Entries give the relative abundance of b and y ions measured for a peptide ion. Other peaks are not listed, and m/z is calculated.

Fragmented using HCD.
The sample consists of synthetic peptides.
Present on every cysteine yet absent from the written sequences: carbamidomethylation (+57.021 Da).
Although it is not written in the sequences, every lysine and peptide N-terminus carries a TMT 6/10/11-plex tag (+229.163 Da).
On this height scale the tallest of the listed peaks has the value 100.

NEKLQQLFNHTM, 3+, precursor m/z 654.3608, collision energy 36
150.058	7	y1
251.106	16	y2
344.213	4	b1
388.165	10	y3
415.760	18	b3++
472.302	16	b4++
473.256	5	b2
502.208	3	y4
536.332	37	b5++
600.361	99	b6++
656.903	88	b7++
730.437	51	b8++
787.459	100	b9++
855.988	2	b10++
943.598	2	b4
1071.656	1	b5

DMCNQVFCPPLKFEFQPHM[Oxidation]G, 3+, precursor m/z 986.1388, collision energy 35
223.075	15	y2
345.197	36	b1
360.134	29	y3
431.182	14	y7++
457.186	51	y4
476.238	31	b2
636.268	32	b3
732.313	2	y6
750.311	27	b4
836.940	6	y12++
861.356	3	y7
878.370	100	b5
974.996	23	b12++
977.438	71	b6
1048.530	9	b13++
1113.052	25	b14++
1124.507	38	b7
1186.586	21	b15++
1250.615	30	b16++
1284.537	39	b8

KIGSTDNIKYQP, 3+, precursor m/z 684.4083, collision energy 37
116.071	19	y1
244.129	2	y2
294.218	17	b1++
350.760	11	b2++
379.270	11	b3++
422.786	14	b4++
473.310	11	b5++
530.824	100	b6++
587.428	13	b1
587.845	66	b7++
644.387	23	b8++
700.512	2	b2
757.534	2	b3
764.450	17	y4
823.016	16	b9++
844.566	2	b4
877.534	10	y5
904.548	10	b10++
968.577	4	b11++
991.577	11	y6
1060.640	10	b6
1106.604	2	y7
1174.683	7	b7
1287.767	6	b8
1351.706	2	y10

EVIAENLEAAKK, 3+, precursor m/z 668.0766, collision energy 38
359.213	100	b1
367.270	11	y2++
376.276	52	y1
402.789	25	y3++
438.308	83	y4++
458.281	80	b2
502.829	22	y5++
559.371	19	y6++
571.365	70	b3
616.392	34	y7++
642.402	53	b4
680.914	24	y8++
716.432	62	y9++
733.534	23	y2
771.445	56	b5
772.974	54	y10++
804.571	28	y3
813.977	26	b11++
822.508	40	y11++
875.608	37	y4
885.488	59	b6
998.572	17	b7
1004.650	27	y5
1117.734	6	y6
1127.615	18	b8
1198.652	9	b9
1231.777	10	y7
1269.689	6	b10
1360.820	6	y8
1431.857	7	y9

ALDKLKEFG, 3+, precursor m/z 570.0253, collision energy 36
223.108	3	y2
301.207	24	b1
414.291	14	b2
443.792	9	b4++
500.334	10	b5++
529.318	85	b3
590.379	100	y6++
647.892	18	y7++
704.434	32	y8++
709.408	24	y4
822.492	12	y5
886.576	4	b4
999.660	3	b5